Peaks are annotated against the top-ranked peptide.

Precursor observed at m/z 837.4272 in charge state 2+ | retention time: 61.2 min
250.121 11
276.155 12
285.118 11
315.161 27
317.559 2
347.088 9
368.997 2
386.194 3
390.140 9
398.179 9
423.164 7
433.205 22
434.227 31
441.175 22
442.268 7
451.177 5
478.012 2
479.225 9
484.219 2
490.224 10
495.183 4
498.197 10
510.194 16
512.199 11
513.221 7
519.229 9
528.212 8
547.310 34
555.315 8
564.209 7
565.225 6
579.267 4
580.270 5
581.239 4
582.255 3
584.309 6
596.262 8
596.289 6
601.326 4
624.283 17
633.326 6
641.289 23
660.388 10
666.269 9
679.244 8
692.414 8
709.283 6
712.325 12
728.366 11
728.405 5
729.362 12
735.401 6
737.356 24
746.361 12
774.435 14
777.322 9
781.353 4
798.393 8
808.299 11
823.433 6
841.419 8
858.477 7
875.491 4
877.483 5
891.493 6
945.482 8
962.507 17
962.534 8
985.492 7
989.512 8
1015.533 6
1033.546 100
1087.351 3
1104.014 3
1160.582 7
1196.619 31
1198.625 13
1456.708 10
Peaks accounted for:
y10	1033.546
y5	547.310
y4	434.227
y11	1196.619
b3	315.161
y13++	737.356
b5	641.289
NYY internal	441.175
y9	962.507
y7	774.435
b6	712.325
y2	276.155
y13-H2O++	728.366
y6	660.388
y13-NH3	1456.708
y9-NH3	945.482
y10-H2O	1015.533
b7-H2O	781.353
y8	875.491
Call: SINYYASTNLLSAEK, 99%
Modifications: none; Monoisotopic mass: 1672.8308 Da; Error: +5.4 ppm; Intensity explained: 47%; Cleavages seen: 11 of 14; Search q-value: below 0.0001; Protein match: TonB-dependent Receptor Plug Domain (SAMN05444388_10947, A0A1M5RXU6); Organism: Flavobacterium johnsoniae; Residues whose order the peaks leave open: S1-I2, S12-A13, E14-K15

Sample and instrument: Species of origin: Flavobacterium johnsoniae. Conditions of this sample: medium: CYE medium. Enzymatic digestion was performed using trypsin. Source instrument: timsTOF Pro.